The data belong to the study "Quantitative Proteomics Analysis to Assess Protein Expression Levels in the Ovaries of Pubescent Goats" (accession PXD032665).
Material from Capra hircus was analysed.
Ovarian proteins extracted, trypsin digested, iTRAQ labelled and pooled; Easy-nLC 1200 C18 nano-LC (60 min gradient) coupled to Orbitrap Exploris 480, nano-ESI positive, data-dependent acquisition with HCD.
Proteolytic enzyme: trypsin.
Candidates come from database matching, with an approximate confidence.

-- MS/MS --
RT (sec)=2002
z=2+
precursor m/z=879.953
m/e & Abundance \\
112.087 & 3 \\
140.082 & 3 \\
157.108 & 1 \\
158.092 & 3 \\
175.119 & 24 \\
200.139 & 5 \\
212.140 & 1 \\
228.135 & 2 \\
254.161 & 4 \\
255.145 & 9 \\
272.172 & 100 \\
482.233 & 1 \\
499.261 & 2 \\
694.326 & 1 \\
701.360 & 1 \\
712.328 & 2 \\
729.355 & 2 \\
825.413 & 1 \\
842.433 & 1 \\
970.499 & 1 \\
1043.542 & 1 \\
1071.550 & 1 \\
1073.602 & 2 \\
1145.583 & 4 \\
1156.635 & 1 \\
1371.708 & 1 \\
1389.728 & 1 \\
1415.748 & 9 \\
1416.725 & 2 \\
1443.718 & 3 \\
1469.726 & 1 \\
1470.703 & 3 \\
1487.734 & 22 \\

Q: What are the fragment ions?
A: y1 +R at 175.119; y2 +P at 272.172; y12 at 1416.725; b2 +NI at 228.135; b4 +DR at 499.261; b6 +TE at 729.355; b7 +L at 842.433; b8 +Q at 970.499; b9 +T at 1071.550; b13 at 1487.734; y1-H2O at 157.108; y1-NH3 at 158.092; y2-H2O at 254.161; y2-NH3 at 255.145; b4-NH3 at 482.233; b6-NH3 at 712.328; b7-NH3 at 825.413; b13-H2O at 1469.726; b13-NH3 at 1470.703; a2 at 200.139; a6 at 701.360; a9 at 1043.542; Imm-R-NH3 at 112.087

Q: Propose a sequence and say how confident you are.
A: NIDRTELQTITSDPR (99%)

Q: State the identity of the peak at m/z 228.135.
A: The peak at m/z 228.135 belongs to b2, i.e. the first 2 residues (NI), charge 1+.